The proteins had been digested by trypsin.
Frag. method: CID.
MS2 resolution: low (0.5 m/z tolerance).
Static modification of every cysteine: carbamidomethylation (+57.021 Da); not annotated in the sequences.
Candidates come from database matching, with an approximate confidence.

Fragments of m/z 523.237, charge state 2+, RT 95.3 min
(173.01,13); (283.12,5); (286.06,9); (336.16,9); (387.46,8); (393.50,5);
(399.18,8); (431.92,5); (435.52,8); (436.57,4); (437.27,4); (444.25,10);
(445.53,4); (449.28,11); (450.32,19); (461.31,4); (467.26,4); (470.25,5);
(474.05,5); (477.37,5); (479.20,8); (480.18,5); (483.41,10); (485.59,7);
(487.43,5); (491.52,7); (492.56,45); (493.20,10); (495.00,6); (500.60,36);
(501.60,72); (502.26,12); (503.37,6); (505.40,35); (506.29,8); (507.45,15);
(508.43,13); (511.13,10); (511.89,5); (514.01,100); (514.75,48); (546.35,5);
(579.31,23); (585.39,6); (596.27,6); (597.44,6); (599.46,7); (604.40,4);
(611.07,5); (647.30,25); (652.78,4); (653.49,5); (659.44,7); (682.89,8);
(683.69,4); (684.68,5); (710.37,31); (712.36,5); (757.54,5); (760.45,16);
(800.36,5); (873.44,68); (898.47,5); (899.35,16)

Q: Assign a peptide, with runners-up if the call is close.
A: [Carbamyl]-EYMEGFVK [fairly confident, 90%]

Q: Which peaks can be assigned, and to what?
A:
173.01  b1
336.16  b2
437.27  y7^2
449.28  b3-H2O
450.32  y4
467.26  b3
514.01  p-H2O^2
579.31  y5
596.27  b4
710.37  y6
800.36  b6
873.44  y7
899.35  b7